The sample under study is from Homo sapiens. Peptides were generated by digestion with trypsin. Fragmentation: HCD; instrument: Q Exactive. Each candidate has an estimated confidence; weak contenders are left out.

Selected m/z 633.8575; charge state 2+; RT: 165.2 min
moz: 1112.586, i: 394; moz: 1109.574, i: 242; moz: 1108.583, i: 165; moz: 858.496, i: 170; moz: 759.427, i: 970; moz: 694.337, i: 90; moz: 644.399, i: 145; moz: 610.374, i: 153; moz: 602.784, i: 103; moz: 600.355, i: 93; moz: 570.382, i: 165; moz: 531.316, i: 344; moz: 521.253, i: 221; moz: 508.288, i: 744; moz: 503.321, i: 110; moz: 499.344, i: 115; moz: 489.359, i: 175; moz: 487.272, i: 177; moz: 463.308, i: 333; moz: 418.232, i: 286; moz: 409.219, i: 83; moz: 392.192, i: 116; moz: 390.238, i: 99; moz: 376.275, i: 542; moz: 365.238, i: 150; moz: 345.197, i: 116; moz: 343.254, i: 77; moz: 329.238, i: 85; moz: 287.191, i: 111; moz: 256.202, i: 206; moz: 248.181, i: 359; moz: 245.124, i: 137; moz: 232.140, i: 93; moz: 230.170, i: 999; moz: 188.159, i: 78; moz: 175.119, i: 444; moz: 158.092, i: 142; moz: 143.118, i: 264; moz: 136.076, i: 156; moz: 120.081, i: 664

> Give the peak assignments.
120.081	F immonium
158.092	y1-NH3
175.119	y1
230.170	whole tag
245.124	y2-NH3
287.191	b1
390.238	a2
392.192	y3-NH3
409.219	y3
418.232	b2
503.321	a3
508.288	y4
531.316	b3
644.399	b4
759.427	b5
858.496	b6

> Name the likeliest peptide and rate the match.
(+229.16)-GMIIDVFSR (prob. 99%)

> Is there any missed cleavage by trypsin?
No, none.

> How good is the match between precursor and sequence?
That is an error of 0.0 ppm, since the calculated m/z is 633.8575.

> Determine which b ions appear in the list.
b1, b2, b3, b4, b5 and b6.

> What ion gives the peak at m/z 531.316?
That's b3 at m/z 531.316, in other words the first 3 residues (GMI), charge 1+.